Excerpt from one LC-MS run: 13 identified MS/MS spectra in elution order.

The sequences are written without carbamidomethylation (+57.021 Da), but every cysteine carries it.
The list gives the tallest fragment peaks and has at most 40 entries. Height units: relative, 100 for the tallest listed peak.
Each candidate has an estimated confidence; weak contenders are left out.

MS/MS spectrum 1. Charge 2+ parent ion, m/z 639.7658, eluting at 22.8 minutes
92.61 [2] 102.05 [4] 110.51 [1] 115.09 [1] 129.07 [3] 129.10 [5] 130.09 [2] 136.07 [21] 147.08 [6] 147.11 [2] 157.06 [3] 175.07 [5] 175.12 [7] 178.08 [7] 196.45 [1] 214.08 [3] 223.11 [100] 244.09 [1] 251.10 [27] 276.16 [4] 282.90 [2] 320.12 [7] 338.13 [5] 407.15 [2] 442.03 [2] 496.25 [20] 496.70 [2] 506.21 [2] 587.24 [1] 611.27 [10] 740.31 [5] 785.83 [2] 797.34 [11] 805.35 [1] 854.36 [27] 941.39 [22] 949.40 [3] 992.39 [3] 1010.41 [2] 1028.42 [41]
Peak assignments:
  102.05 imm(E)
  136.07 imm(Y)
  147.08 SS-28 internal
  157.06 SS-18 internal
  175.07 SS internal
  175.12 y_1
  223.11 a_2
  244.09 GGE internal
  251.10 b_2
  276.16 y_2
  320.12 b_3-18
  338.13 b_3
  407.15 b_4-18
  496.25 y_4
  587.24 y_11-18^2
  611.27 y_5
  740.31 y_6
  797.34 y_7
  854.36 y_8
  941.39 y_9
  1010.41 y_10-18
  1028.42 y_10
Interpretation: SYSSGGEDGYTR [very high, 99%]
Modifications: none
Monoisotopic mass: 1277.5160 Da
Intensity explained: 88%
Organism: Sparus aurata
Order taken from the database: S1-Y2, G9-Y10

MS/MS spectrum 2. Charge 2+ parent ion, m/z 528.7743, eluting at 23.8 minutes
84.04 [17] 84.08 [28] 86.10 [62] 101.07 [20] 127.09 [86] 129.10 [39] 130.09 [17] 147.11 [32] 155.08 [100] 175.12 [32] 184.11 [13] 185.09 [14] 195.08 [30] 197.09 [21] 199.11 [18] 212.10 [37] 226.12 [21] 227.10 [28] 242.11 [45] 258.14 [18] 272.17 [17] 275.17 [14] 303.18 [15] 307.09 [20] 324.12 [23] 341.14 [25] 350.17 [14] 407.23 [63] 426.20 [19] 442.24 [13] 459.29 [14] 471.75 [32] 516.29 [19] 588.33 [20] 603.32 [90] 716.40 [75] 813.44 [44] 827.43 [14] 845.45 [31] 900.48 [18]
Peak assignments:
  84.04 imm(E-18)
  86.10 imm(L/I)
  101.07 imm(Q)
  175.12 y_1
  184.11 a_2
  195.08 b_2-17
  212.10 b_2
  303.18 y_2
  324.12 b_3-17
  341.14 b_3
  471.75 y_8^2
  516.29 y_4
  603.32 y_5
  716.40 y_6
  827.43 y_7-18
  845.45 y_7
Interpretation: NPEISNVQR [very high, 99%]
Modifications: none
Monoisotopic mass: 1055.5360 Da
Intensity explained: 42%
Organism: Sparus aurata
Order taken from the database: N6-V7

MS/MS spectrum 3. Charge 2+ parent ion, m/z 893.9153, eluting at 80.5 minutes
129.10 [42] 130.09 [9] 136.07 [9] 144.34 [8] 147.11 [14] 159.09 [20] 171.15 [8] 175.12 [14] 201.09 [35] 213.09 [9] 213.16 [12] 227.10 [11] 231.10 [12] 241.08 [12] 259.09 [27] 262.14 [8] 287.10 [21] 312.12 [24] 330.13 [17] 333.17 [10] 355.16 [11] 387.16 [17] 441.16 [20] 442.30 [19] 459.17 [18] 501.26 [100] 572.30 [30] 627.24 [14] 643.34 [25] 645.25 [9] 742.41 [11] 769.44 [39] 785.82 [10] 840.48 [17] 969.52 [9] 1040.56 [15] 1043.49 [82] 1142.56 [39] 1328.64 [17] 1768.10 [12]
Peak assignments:
  129.10 y_1-18
  130.09 y_1-17
  147.11 y_1
  159.09 imm(W)
  201.09 EA internal
  231.10 a_2
  241.08 b_2-18
  259.09 b_2
  262.14 y_2
  312.12 b_3-18
  330.13 b_3
  333.17 y_3
  355.16 PAAD internal
  387.16 AEW internal
  441.16 b_4-18
  459.17 b_4
  501.26 y_5
  572.30 y_6
  627.24 b_5-18
  643.34 y_7
  645.25 b_5
  742.41 y_8
  1043.49 y_11
  1142.56 y_12
  1328.64 y_13
Interpretation: EEAEWVGDEVAAPAADK [high, 90%]
Modifications: none
Monoisotopic mass: 1785.8057 Da
Intensity explained: 75%
Organism: Sparus aurata
Order taken from the database: G7-E9, P13-A14

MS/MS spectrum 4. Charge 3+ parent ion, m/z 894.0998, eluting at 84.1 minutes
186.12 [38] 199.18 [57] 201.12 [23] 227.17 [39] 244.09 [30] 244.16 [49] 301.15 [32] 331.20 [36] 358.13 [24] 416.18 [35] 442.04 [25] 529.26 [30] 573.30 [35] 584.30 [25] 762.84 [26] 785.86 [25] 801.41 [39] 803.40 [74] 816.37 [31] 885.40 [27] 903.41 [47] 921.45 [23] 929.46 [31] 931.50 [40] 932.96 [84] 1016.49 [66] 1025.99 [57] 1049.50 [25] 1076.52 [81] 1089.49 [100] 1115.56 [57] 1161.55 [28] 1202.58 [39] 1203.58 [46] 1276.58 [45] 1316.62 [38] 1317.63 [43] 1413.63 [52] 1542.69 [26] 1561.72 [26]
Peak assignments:
  186.12 b_2
  301.15 b_3
  416.18 b_4
  529.26 b_5
  762.84 y_13-17^2
  803.40 y_7
  816.37 b_8
  931.50 y_8
  932.96 y_16^2
  1025.99 y_18^2
  1076.52 y_19^2
  1161.55 y_10
  1276.58 y_11
  1413.63 y_12
Interpretation: GKDDITGEPLIQHDDDKPEALMSR [high, 90%]
Modifications: none
Monoisotopic mass: 2679.2810 Da
Intensity explained: 40%
Organism: Sparus aurata
Order taken from the database: G1-K2, G7-E8, P9-Q12, P18-R24

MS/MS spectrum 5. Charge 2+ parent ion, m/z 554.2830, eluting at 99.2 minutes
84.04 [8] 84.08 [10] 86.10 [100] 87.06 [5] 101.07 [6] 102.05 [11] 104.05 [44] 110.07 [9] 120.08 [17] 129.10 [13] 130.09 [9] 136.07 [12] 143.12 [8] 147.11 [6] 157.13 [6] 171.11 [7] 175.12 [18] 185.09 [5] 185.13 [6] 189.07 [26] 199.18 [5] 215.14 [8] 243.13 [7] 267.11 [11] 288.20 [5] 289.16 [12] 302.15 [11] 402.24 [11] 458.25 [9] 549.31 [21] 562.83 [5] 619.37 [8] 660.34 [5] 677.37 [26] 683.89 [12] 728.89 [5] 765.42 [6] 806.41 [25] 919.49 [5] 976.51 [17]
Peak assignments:
  84.04 imm(E-18)
  86.10 imm(L/I)
  87.06 imm(N)
  101.07 imm(Q)
  102.05 imm(E)
  104.05 imm(M)
  120.08 imm(F)
  143.12 GL-28 internal
  171.11 GL internal
  175.12 y_1
  189.07 b_2
  215.14 LE-28 internal
  243.13 LE internal
  289.16 y_2
  302.15 b_3
  402.24 y_3
  549.31 y_4
  660.34 y_5-17
  677.37 y_5
  806.41 y_6
  919.49 y_7
  976.51 y_8
Interpretation: MGLEQFINR [very high, 99%]
Modifications: none
Monoisotopic mass: 1106.5543 Da
Intensity explained: 74%
Organism: Sparus aurata
Order taken from the database: none

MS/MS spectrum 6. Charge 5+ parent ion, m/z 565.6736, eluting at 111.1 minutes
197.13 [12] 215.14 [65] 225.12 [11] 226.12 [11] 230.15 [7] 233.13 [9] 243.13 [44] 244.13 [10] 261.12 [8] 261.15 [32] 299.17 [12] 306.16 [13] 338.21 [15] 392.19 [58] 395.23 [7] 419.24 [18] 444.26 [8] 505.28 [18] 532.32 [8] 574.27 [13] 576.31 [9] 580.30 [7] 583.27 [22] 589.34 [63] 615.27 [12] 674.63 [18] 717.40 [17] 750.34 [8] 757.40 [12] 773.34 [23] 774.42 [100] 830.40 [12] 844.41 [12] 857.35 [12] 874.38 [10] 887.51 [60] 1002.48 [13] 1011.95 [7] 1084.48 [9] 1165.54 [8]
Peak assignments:
  244.13 y_2-17
  261.15 y_2
  299.17 LNA internal
  392.19 y_3
  505.28 y_4
  574.27 b_10-18^2
  576.31 y_5
  583.27 b_10^2
  674.63 b_17^3
  750.34 b_19^3
  773.34 b_7
  830.40 y_14^2
  857.35 b_8-17
  874.38 b_8
  1002.48 b_9
  1165.54 b_10
Interpretation: SADDRLDTKYPYVCHAELNAIMNK [high, 90%]
Modifications: only the fixed ones
Monoisotopic mass: 2823.3320 Da
Intensity explained: 34%
Order taken from the database: S1-D7, P11-E17, L18-N19, N23-K24

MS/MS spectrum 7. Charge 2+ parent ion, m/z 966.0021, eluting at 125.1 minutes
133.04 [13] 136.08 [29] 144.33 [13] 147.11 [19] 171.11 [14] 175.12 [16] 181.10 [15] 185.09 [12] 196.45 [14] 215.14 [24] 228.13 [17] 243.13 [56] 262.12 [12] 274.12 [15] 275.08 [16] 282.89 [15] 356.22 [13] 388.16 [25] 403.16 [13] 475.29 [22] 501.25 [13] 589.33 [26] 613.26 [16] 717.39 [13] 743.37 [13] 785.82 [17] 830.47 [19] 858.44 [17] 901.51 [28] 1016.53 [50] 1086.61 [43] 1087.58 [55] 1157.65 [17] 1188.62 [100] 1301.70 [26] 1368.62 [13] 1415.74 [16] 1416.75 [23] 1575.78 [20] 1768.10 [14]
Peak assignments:
  133.04 imm(C(cam))
  147.11 y_1
  215.14 a_2
  228.13 NL internal
  243.13 b_2
  274.12 LC internal
  275.08 CN internal
  356.22 b_3
  388.16 LCN internal
  403.16 ELC internal
  475.29 y_4
  501.25 LCNL internal
  589.33 y_5
  613.26 b_5-17
  717.39 y_6
  743.37 b_6
  830.47 y_7
  901.51 y_8
  1016.53 y_9
  1087.58 y_10
  1188.62 y_11
  1301.70 y_12
  1415.74 y_13
  1416.75 y_13+i
  1575.78 y_14
Interpretation: LELCNLTADALQNSQLK [very high, 99%]
Modifications: only the fixed ones
Monoisotopic mass: 1929.9830 Da
Intensity explained: 71%
Order taken from the database: L1-E2, S14-L16

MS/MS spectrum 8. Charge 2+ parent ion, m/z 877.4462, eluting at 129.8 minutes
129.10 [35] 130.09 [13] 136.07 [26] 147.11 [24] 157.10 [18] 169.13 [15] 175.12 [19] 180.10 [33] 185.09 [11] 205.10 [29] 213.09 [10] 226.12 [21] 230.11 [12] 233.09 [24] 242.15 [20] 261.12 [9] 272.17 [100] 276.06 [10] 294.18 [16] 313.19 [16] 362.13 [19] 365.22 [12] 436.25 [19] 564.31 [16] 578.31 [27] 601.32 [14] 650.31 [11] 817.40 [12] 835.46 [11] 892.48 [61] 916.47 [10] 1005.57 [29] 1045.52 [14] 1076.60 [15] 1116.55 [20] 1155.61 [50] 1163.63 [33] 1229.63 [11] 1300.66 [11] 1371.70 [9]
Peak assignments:
  129.10 y_1-18
  130.09 y_1-17
  147.11 y_1
  205.10 a_2
  233.09 b_2
  242.15 ALG internal
  294.18 y_2
  313.19 ALQ internal
  362.13 b_3
  365.22 y_3
  436.25 y_4
  564.31 y_5
  835.46 y_8
  892.48 y_9
  1005.57 y_10
  1076.60 y_11
  1163.63 y_12
Interpretation: TMETQSALGSALQAAFK [very high, 99%]
Modifications: none
Monoisotopic mass: 1752.8716 Da
Intensity explained: 45%
Organism: Sparus aurata
Order taken from the database: T1-M2, T4-Q5, S10-L12

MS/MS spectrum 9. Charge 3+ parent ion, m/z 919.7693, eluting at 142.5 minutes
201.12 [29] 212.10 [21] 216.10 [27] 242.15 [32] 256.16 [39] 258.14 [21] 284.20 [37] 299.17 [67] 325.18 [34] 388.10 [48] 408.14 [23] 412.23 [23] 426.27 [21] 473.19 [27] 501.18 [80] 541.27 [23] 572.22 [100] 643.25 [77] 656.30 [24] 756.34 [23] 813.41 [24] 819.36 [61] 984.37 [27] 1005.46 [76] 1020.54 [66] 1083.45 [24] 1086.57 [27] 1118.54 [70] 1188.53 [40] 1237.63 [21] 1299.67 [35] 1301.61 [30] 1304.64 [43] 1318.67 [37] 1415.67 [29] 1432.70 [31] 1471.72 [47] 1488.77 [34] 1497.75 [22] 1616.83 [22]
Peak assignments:
  258.14 y_2-17
  299.17 b_3
  408.14 EDY internal
  412.23 y_3
  541.27 y_4
  656.30 y_5
  819.36 y_6
  1005.46 y_8
  1118.54 y_9
  1304.64 y_11
  1415.67 y_12-17
  1432.70 y_12
Interpretation: GLQFAEDYSNSIQSVLSVYDEHQK [high, 90%]
Modifications: none
Monoisotopic mass: 2756.2930 Da
Intensity explained: 32%
Organism: Sparus aurata
Order taken from the database: G1-Q3, F4-I12, S14-V15, S17-V18, H22-K24
Likely also present: IAAIGLINEALDEGDPTK [z=2] - b_3 256.16, b_5 426.27, y_11 1188.53, y_12 1301.61, y_14 1471.72

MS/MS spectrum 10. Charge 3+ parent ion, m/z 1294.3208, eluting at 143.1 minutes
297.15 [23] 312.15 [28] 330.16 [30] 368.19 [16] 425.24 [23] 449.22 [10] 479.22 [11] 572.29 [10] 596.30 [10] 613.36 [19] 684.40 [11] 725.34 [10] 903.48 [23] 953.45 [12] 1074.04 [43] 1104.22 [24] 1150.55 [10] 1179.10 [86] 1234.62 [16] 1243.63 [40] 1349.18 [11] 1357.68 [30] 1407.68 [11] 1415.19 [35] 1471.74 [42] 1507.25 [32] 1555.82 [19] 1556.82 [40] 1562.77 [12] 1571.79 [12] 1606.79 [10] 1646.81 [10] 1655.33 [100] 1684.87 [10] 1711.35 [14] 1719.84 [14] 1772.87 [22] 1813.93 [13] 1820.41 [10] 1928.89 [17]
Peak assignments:
  297.15 PAQ internal
  312.15 b_3-18
  330.16 b_3
  368.19 PAQA internal
  425.24 b_4-18
  572.29 b_5
  596.30 PAQALD internal
  903.48 y_15^2
  1074.04 y_18^2
  1150.55 b_11-17
  1179.10 y_20^2
  1234.62 y_21-18^2
  1243.63 y_21^2
  1349.18 y_23-17^2
  1357.68 y_23^2
  1415.19 y_24^2
  1471.74 y_25^2
  1507.25 y_26^2
  1562.77 y_27-17^2
  1606.79 y_28^2
  1655.33 y_29^2
  1711.35 y_30-17^2
  1719.84 y_30^2
  1813.93 b_17-18
Interpretation: EISIEPAQALDEVEPLPEDCYTRPISLPEVTTLR [high, 90%]
Modifications: only the fixed ones
Monoisotopic mass: 3879.9452 Da
Intensity explained: 73%
Organism: Sparus aurata
Order taken from the database: E1-S3, A7-Q8, E12-V13, P15-L16, P17-D19, C20-R34

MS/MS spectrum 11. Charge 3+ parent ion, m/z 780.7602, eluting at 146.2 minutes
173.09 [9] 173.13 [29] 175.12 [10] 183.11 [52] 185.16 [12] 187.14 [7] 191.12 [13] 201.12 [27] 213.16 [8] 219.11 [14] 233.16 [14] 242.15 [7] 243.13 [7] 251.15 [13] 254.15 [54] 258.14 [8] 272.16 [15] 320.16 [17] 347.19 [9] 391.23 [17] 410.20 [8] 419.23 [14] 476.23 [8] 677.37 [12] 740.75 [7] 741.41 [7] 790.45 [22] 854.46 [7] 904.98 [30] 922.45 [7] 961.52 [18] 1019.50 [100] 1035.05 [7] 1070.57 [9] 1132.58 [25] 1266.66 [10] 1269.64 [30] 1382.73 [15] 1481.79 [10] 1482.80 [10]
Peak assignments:
  173.09 TA internal
  173.13 a_2
  183.11 b_2-18
  185.16 VI-28 internal
  191.12 AF-28 internal
  201.12 b_2
  213.16 VI internal
  219.11 AF internal
  251.15 IH internal
  254.15 b_3-18
  258.14 y_2-18
  272.16 b_3
  320.16 TAF internal
  347.19 y_3
  391.23 a_4
  419.23 b_4
  476.23 y_4
  904.98 y_17^2
  922.45 y_8
  961.52 y_18^2
  1019.50 y_9
  1035.05 y_19^2
  1070.57 y_20^2
  1132.58 y_10
  1269.64 y_11
  1382.73 y_12
  1481.79 y_13
  1482.80 y_13+i
Interpretation: VTAFIGNGVVIHLPGLFEEAEK [very high, 99%]
Modifications: none
Monoisotopic mass: 2339.2525 Da
Intensity explained: 83%
Organism: Sparus aurata
Order taken from the database: V1-T2, G6-V9, G15-E18, A20-K22

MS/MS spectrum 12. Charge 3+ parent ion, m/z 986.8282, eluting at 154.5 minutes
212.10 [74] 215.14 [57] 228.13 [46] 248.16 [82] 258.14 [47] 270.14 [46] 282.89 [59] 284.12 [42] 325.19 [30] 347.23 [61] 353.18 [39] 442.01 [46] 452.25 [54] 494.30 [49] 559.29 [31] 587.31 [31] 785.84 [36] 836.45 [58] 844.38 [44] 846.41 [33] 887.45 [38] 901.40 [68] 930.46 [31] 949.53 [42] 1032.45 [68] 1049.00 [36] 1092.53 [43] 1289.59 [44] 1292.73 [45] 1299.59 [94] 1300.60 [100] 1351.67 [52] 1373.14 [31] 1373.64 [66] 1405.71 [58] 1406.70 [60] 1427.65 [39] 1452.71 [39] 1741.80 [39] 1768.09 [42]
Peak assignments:
  248.16 y_2
  325.19 PNL internal
  347.23 y_3
  494.30 y_4
  587.31 PNLYV internal
  836.45 y_7
  949.53 y_8
  1351.67 y_12
  1452.71 y_13
Interpretation: TVCPNLYVVAELFTGSEELDNIFVTK [high, 90%]
Modifications: only the fixed ones
Monoisotopic mass: 2957.4732 Da
Intensity explained: 22%
Organism: Sparus aurata
Order taken from the database: T1-F13, G15-E18, D20-I22, T25-K26

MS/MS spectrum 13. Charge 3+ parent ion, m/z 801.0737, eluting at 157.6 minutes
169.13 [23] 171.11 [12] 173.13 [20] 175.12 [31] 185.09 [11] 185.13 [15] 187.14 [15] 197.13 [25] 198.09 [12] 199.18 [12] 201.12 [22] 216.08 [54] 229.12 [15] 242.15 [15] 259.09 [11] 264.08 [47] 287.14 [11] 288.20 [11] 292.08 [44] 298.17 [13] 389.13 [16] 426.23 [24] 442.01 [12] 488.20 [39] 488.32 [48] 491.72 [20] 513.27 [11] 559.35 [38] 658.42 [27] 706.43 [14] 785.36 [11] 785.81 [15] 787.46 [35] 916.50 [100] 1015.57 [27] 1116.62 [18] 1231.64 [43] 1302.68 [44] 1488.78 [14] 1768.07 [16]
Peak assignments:
  169.13 PV-28 internal
  171.11 VA internal
  173.13 SI-28 internal
  175.12 y_1
  185.09 PS internal
  197.13 PV internal
  201.12 SI internal
  229.12 VE internal
  242.15 IQ internal
  259.09 EE internal
  264.08 a_2
  288.20 y_2
  292.08 b_2
  298.17 PSI internal
  389.13 b_3
  426.23 PSIQ internal
  488.20 b_4
  488.32 y_4
  513.27 PSIQS internal
  559.35 y_5
  658.42 y_6
  785.36 b_7
  787.46 y_7
  916.50 y_8
  1015.57 y_9
  1116.62 y_10
  1231.64 y_11
  1302.68 y_12
  1488.78 y_14
Interpretation: CMPVPSIQSVADTVEEVASLLR [very high, 99%]
Modifications: only the fixed ones
Monoisotopic mass: 2400.2029 Da
Intensity explained: 80%
Organism: Sparus aurata
Order taken from the database: C1-M2, P5-I7, S9-V10, S19-L20

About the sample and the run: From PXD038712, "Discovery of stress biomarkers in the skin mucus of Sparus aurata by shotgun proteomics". Sample from Sparus aurata. Sample details: material: skin mucus; treatment: hypoxia. Proteins were digested with trypsin. Instrument = Q Exactive.